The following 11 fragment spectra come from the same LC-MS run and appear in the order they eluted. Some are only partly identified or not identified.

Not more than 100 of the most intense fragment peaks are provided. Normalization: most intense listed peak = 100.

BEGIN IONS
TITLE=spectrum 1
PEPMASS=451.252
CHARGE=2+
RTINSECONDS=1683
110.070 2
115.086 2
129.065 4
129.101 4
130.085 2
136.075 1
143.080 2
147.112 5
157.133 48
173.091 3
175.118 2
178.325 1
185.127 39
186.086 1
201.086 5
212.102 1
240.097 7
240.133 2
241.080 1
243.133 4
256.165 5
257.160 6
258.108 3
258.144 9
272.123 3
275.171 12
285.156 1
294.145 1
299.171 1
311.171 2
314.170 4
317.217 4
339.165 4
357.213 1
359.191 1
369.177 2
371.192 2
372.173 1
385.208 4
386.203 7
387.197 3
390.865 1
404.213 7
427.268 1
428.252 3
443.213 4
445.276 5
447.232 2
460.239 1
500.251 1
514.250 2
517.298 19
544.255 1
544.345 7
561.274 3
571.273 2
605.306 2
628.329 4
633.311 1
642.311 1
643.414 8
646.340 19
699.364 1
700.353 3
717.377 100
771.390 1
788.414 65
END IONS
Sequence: LAAELEQK (confidence 0.99)
Chemical formula: C39H68N10O14
Monoisotopic mass: 900.4916 Da
Share of listed intensity explained: 84%
Measured neutral mass: 900.489 Da
Labelled peaks:
mz,ion
147.112,y1
275.171,y2
404.213,y3
517.298,y4
646.340,y5
717.377,y6
359.191,y6 2+
788.414,y7
185.127,b2
256.165,b3
385.208,b4
129.101,y1-H2O
130.085,y1-NH3
257.160,y2-H2O
258.144,y2-NH3
386.203,y3-H2O
628.329,y5-H2O
699.364,y6-H2O
700.353,y6-NH3
771.390,y7-NH3
157.133,a2
357.213,a4
115.086,int AA-CO
143.080,int AA
173.091,int AE-CO
201.086,int AE
240.097,int EQ-H2O
243.133,int EL
258.108,int EQ
272.123,int AAE
314.170,int AEL
371.192,int LEQ
372.173,int ELE
443.213,int AELE

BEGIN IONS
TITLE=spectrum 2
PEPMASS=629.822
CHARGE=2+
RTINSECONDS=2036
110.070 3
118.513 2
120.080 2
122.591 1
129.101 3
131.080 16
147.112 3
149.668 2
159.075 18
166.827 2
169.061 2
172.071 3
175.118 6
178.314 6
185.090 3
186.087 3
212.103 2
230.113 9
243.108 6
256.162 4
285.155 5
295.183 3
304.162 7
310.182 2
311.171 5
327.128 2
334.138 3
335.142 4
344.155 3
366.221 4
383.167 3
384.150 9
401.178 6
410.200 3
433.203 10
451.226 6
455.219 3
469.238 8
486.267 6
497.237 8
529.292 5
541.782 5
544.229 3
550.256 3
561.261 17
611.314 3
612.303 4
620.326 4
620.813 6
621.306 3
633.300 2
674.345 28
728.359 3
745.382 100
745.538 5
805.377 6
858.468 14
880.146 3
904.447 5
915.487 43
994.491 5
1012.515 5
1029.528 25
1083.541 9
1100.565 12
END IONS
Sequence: SAANGIALQEER (confidence 0.99)
Chemical formula: C51H87N17O20
Monoisotopic mass: 1257.6313 Da
Share of listed intensity explained: 75%
Measured neutral mass: 1257.629 Da
Labelled peaks:
mz,ion
175.118,y1
304.162,y2
433.203,y3
561.261,y4
674.345,y5
745.382,y6
858.468,y7
915.487,y8
1029.528,y9
1100.565,y10
159.075,b2
230.113,b3
344.155,b4
401.178,b5
544.229,y4-NH3
728.359,y6-NH3
1083.541,y10-NH3
541.782,y10-H2O 2+
212.103,b3-H2O
327.128,b4-NH3
383.167,b5-H2O
384.150,b5-NH3
497.237,b6-NH3
131.080,a2
620.813,precursor-H2O 2+
621.306,precursor-NH3 2+
172.071,int NG
186.087,int AN
243.108,int ANG
285.155,int NGI

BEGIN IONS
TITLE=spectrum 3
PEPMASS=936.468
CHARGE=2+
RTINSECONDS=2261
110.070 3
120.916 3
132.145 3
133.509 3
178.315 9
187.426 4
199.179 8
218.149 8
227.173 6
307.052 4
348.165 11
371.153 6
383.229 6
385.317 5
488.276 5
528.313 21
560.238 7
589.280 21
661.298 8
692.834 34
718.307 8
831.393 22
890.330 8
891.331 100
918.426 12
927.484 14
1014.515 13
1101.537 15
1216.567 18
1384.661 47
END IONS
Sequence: LLSSSPAN[Deamidated]SSPNSTPNVAK (confidence 0.90)
Chemical formula: C78H130N22O31
Monoisotopic mass: 1870.9272 Da
Share of listed intensity explained: 47%
Measured neutral mass: 1870.921 Da
Labelled peaks:
mz,ion
218.149,y2
528.313,y5
927.484,y9
1014.515,y10
1101.537,y11
1216.567,y12
1384.661,y14
692.834,y14 2+
227.173,b2
488.276,b5
383.229,b4-H2O
199.179,a2
371.153,int SPAN[Deamidated]

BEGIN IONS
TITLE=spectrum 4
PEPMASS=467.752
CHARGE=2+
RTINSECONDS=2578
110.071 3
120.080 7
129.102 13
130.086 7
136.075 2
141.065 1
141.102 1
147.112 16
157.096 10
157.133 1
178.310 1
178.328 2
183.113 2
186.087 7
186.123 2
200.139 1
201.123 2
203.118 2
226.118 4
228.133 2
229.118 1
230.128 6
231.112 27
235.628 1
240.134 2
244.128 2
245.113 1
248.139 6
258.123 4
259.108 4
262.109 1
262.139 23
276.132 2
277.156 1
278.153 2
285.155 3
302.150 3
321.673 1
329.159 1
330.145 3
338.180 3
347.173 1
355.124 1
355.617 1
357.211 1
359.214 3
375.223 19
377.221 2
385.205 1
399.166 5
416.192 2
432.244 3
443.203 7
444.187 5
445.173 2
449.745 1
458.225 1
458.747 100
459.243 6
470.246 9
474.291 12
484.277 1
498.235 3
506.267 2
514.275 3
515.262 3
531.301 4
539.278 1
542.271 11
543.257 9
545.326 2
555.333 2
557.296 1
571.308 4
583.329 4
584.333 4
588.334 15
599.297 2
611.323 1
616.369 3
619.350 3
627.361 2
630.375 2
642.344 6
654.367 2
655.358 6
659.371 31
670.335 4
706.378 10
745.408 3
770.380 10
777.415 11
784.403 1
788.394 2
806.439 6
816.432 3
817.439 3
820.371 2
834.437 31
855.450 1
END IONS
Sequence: QFANVLDK (confidence 0.99)
Chemical formula: C42H67N11O13
Monoisotopic mass: 933.4920 Da
Share of listed intensity explained: 61%
Measured neutral mass: 933.489 Da
Labelled peaks:
mz,ion
147.112,y1
262.139,y2
375.223,y3
474.291,y4
588.334,y5
659.371,y6
806.439,y7
276.132,b2
347.173,b3
788.394,b7
129.102,y1-H2O
130.086,y1-NH3
244.128,y2-H2O
245.113,y2-NH3
357.211,y3-H2O
571.308,y5-NH3
642.344,y6-NH3
321.673,y6-NH3 2+
258.123,b2-H2O
259.108,b2-NH3
329.159,b3-H2O
330.145,b3-NH3
443.203,b4-H2O
444.187,b4-NH3
542.271,b5-H2O
543.257,b5-NH3
655.358,b6-H2O
770.380,b7-H2O
248.139,a2
458.747,precursor-H2O 2+
459.243,precursor-NH3 2+
186.087,int AN
201.123,int LD-CO
229.118,int LD
285.155,int ANV
120.080,immonium F

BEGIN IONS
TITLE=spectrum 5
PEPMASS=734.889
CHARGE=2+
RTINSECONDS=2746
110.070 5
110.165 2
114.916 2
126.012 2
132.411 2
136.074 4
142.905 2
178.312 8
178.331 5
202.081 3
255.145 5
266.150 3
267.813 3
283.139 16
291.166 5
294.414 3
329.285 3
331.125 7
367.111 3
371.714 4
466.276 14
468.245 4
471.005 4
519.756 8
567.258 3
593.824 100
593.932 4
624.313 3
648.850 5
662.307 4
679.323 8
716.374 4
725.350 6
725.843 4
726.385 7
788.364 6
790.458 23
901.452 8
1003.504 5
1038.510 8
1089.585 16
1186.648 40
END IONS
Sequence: PGQPPAMPAGVPPPR (confidence 0.85)
Chemical formula: C66H105N19O17S
Monoisotopic mass: 1467.7657 Da
Share of listed intensity explained: 64%
Measured neutral mass: 1467.763 Da
Labelled peaks:
mz,ion
466.276,y4
790.458,y8
1089.585,y11
1186.648,y12
593.824,y12 2+
283.139,b3
679.323,b7
1003.504,b11
255.145,a3
726.385,precursor-NH3 2+
266.150,int PPA

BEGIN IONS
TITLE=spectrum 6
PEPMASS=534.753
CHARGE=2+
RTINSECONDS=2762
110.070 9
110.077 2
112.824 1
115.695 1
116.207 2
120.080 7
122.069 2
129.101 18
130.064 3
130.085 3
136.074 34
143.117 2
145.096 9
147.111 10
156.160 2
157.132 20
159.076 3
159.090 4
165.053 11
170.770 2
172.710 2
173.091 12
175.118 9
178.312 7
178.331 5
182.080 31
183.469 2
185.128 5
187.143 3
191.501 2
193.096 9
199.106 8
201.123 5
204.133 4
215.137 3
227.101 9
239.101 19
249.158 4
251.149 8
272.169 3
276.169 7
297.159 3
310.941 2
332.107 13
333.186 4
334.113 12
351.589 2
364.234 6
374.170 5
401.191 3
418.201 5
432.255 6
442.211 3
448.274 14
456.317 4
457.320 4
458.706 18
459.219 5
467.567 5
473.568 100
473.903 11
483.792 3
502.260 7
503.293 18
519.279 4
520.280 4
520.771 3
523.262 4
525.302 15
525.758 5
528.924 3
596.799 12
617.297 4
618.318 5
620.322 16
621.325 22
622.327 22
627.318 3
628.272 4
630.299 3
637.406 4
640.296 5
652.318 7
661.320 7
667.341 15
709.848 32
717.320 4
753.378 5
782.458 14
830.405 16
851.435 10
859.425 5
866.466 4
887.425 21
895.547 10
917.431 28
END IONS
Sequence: LHITSDYGY (confidence 0.95)
Chemical formula: C49H69N11O16
Monoisotopic mass: 1067.4924 Da
Share of listed intensity explained: 19%
Measured neutral mass: 1067.491 Da
Labelled peaks:
mz,ion
182.080,y1
239.101,y2
251.149,b2
364.234,b3
667.341,b6
830.405,b7
887.425,b8
859.425,a8
110.070,immonium H
136.074,immonium Y

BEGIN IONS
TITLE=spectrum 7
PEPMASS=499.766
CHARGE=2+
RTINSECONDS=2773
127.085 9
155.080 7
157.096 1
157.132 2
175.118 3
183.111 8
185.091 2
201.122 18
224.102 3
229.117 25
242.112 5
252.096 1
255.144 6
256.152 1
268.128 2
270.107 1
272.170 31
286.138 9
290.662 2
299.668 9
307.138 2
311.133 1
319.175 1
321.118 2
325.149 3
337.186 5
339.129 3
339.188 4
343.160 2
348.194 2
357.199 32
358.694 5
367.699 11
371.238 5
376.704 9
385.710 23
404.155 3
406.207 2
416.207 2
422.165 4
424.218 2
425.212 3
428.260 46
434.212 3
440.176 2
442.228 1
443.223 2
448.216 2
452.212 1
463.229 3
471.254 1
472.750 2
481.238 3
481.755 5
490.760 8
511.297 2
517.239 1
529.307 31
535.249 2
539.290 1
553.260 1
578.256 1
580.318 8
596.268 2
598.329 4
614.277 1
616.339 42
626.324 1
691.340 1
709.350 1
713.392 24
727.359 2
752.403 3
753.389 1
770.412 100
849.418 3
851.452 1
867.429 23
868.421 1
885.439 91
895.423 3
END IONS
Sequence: IDGPSTGVPR (confidence 0.99)
Chemical formula: C42H71N13O15
Monoisotopic mass: 997.5193 Da
Share of listed intensity explained: 84%
Measured neutral mass: 997.517 Da
Labelled peaks:
mz,ion
175.118,y1
272.170,y2
371.238,y3
428.260,y4
529.307,y5
616.339,y6
713.392,y7
357.199,y7 2+
770.412,y8
385.710,y8 2+
885.439,y9
443.223,y9 2+
229.117,b2
286.138,b3
727.359,b8
255.144,y2-NH3
511.297,y5-H2O
256.152,y5-H2O 2+
598.329,y6-H2O
299.668,y6-H2O 2+
348.194,y7-H2O 2+
752.403,y8-H2O
753.389,y8-NH3
376.704,y8-H2O 2+
867.429,y9-H2O
268.128,b3-H2O
452.212,b5-H2O
553.260,b6-H2O
709.350,b8-H2O
201.122,a2
490.760,precursor-H2O 2+
127.085,int GP-CO
155.080,int GP
157.096,int GV
185.091,int PS
224.102,int GPS-H2O
242.112,int GPS
270.107,int DGP
343.160,int GPST
442.228,int PSTGV

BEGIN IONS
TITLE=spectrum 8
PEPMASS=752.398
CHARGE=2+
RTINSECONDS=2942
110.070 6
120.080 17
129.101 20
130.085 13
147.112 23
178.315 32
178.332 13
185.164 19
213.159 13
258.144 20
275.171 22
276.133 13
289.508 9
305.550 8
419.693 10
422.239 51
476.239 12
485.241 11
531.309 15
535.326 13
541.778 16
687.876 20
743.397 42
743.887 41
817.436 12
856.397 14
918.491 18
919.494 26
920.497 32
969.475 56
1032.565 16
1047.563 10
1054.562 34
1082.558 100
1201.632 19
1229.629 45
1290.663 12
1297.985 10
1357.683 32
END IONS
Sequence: EGNRPTNSIIFQK (confidence 0.50); else EGNRPTNSILFQK (confidence 0.50)
These differ only by I and L, which have the same mass.
Measured neutral mass: 1502.781 Da
Labelled peaks, taking the likeliest candidate:
mz,ion
147.112,y1
275.171,y2
422.239,y3
535.326,y4
687.876,y12 2+
856.397,b8
969.475,b9
485.241,b9 2+
1082.558,b10
541.778,b10 2+
1229.629,b11
1357.683,b12
129.101,y1-H2O
130.085,y1-NH3
258.144,y2-NH3
419.693,b8-H2O 2+
476.239,b9-H2O 2+
1054.562,a10
1201.632,a11
743.397,precursor-H2O 2+
743.887,precursor-NH3 2+
276.133,int FQ
120.080,immonium F

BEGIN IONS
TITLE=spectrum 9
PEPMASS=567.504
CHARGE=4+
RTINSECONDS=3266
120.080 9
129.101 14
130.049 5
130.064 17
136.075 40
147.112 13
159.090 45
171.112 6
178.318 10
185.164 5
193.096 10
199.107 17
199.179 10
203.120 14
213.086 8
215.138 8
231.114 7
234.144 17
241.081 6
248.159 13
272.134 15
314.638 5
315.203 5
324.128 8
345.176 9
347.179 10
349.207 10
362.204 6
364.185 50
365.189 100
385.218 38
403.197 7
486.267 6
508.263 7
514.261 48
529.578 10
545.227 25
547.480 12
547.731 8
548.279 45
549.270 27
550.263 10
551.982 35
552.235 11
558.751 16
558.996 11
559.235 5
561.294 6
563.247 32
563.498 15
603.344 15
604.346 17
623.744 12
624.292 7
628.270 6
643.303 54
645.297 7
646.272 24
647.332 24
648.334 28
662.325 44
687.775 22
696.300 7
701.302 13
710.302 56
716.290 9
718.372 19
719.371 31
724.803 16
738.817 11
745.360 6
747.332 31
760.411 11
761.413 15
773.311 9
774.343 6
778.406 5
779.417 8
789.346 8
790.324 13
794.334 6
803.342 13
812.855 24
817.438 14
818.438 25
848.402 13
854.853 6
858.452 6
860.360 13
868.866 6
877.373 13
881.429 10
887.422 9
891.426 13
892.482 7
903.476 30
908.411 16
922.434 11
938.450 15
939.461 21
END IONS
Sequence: RDLEEM[Oxidation]C[Nethylmaleimide]RDQWNWQSK as its M+2 isotope (confidence 0.75); else RDLEEMC[Nethylmaleimide]RDQW[Oxidation]NWQSK as its M+2 isotope (confidence 0.20)
These differ only in where the modification sits.
Measured neutral mass: 2265.987 Da (M+2 peak)
Labelled peaks, taking the likeliest candidate:
mz,ion
147.112,y1
234.144,y2
362.204,y3
548.279,y4
662.325,y5
848.402,y6
624.292,y9 2+
272.134,b2
385.218,b3
514.261,b4
643.303,b5
129.101,y1-H2O
345.176,y3-NH3
645.297,y5-NH3
773.311,b6-NH3
486.267,a4
159.090,immonium W

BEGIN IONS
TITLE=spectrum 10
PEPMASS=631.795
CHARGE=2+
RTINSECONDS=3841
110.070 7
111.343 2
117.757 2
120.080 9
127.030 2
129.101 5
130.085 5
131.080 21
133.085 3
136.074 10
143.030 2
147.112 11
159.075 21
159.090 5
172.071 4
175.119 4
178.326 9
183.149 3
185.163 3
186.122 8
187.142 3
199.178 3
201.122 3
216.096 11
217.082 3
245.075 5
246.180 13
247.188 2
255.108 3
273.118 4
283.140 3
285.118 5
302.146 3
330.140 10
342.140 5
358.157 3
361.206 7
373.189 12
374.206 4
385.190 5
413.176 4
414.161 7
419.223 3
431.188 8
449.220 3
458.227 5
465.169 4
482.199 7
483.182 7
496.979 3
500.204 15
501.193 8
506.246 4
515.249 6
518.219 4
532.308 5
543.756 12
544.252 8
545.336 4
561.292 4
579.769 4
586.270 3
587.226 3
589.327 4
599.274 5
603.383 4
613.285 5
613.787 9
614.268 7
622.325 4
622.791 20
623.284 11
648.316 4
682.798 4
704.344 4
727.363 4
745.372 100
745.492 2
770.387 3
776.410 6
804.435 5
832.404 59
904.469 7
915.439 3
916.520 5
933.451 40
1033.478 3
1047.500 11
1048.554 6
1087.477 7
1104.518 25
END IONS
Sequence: SAGNTSPSAEDVK (confidence 0.99)
Chemical formula: C50H83N15O23
Monoisotopic mass: 1261.5786 Da
Share of listed intensity explained: 69%
Measured neutral mass: 1261.575 Da
Labelled peaks:
mz,ion
147.112,y1
246.180,y2
361.206,y3
561.292,y5
648.316,y6
745.372,y7
373.189,y7 2+
832.404,y8
933.451,y9
1047.500,y10
1104.518,y11
159.075,b2
216.096,b3
330.140,b4
431.188,b5
518.219,b6
129.101,y1-H2O
130.085,y1-NH3
544.252,y5-NH3
727.363,y7-H2O
915.439,y9-H2O
458.227,y9-H2O 2+
515.249,y10-H2O 2+
1087.477,y11-NH3
543.756,y11-H2O 2+
579.769,y12-NH3 2+
413.176,b5-H2O
414.161,b5-NH3
500.204,b6-H2O
501.193,b6-NH3
131.080,a2
302.146,a4
622.791,precursor-H2O 2+
623.284,precursor-NH3 2+
172.071,int GN
217.082,int ED-CO
245.075,int ED
255.108,int GNT-H2O
273.118,int GNT

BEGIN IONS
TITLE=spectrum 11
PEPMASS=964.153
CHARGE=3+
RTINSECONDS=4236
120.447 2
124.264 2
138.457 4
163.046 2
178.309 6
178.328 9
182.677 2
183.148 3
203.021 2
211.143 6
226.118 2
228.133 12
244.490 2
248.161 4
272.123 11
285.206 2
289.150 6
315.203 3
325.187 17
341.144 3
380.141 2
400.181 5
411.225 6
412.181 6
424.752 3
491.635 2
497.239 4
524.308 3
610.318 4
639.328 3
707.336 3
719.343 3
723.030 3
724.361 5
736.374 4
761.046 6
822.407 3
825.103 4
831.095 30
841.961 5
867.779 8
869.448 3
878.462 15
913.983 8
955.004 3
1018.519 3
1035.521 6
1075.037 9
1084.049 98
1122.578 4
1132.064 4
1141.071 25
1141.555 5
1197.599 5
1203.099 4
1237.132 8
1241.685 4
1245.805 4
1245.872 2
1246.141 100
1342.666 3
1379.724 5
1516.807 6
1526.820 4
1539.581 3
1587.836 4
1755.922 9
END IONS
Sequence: GDVQPLNPNEAPAAHTFIH[Oxidation]NNLLYTK (confidence 0.70)
Measured neutral mass: 2889.437 Da
Labelled peaks:
mz,ion
248.161,y2
411.225,y3
524.308,y4
1018.519,y8
1379.724,y11
1516.807,y12
1587.836,y13
1755.922,y15
878.462,y15 2+
913.983,y16 2+
1035.521,y18 2+
1084.049,y19 2+
1141.071,y20 2+
1197.599,y21 2+
1246.141,y22 2+
272.123,b3
400.181,b4
497.239,b5
610.318,b6
724.361,b7
869.448,y15-H2O 2+
1075.037,y19-H2O 2+
1132.064,y20-H2O 2+
1237.132,y22-H2O 2+
707.336,b7-NH3
183.148,int PL-CO
211.143,int PL
226.118,int QP
228.133,int VQ
325.187,int VQP
341.144,int PNE
412.181,int PNEA

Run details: The study covers Yarrowia lipolytica and Rhodotorula toruloides. Conditions of this sample: strain: IFO0880; material: cells; method: label-free data-dependent acquisition, Orbitrap Fusion Lumos. Protease for the digest: trypsin. Precursor fragmentation: HCD.